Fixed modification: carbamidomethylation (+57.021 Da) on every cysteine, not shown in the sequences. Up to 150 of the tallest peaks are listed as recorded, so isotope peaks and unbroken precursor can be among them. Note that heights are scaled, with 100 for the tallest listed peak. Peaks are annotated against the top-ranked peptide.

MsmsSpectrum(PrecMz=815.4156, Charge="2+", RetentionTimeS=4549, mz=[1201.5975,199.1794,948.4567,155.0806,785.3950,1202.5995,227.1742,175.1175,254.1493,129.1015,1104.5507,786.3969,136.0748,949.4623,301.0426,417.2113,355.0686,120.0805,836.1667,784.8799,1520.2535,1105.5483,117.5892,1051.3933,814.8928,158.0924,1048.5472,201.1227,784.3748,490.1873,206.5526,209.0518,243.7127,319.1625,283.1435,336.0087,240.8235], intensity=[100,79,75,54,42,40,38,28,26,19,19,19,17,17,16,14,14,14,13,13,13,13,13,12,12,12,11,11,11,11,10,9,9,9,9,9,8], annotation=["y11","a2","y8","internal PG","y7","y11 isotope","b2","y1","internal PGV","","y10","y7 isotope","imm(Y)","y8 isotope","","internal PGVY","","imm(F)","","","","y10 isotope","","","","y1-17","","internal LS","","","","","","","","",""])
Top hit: LLSDPGVYGTFAAYR, probability 90%
PTMs: none | Elemental formula: C76H112N18O22 | Mass error: -2.0 ppm | Explained intensity: 74% | Bond coverage: 6 of 14 | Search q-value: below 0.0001 | Protein's organism: Nitrospira moscoviensis

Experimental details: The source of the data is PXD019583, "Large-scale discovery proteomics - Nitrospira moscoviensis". Sample organism: Nitrospira moscoviensis. Experimental condition: run type: fraction series; strain: M-1; genome: NZ_CP011801.1; material: cells; medium: NOB mineral salts medium with nitrite; setting: membrane bioreactor, steady state; extract: soluble protein fraction, high pH reversed-phase fractionated; fraction: high pH fraction 8. Cleaved with trypsin. Instrument | Q Exactive.